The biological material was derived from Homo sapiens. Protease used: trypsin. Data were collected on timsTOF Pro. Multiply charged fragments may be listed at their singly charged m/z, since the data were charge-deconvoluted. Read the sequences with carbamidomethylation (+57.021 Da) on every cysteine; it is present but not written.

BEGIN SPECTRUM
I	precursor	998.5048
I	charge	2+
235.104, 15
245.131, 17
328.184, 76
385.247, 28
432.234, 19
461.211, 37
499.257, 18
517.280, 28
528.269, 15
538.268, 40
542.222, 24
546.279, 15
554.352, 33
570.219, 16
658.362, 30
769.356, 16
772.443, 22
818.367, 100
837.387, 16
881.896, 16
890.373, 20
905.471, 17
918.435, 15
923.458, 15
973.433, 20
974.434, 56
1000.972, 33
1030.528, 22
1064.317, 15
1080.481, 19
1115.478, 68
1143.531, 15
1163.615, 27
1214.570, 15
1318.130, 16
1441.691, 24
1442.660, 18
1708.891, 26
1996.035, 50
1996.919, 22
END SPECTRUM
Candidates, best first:
1) LDVLINNAGIFQCPYMK, probability 90%
Monoisotopic mass: 1994.9958 Da; Intensity explained: 22%; Bonds covered: 6 of 16; Protein: Retinol dehydrogenase 14 (RDH14, Q9HBH5); Residues: 136-152; Organism: Homo sapiens; Measured neutral mass: 1994.995 Da; Order not fixed by the main ion series: L1-V3, G9-I10, F11-C13, P14-K17
Ions assigned: 538.268 y(4), 973.433 y(7), 1143.531 y(9), 1214.570 y(10), 1442.660 y(12), 328.184 b(3), 554.352 b(5), 1441.691 b(13)-NH3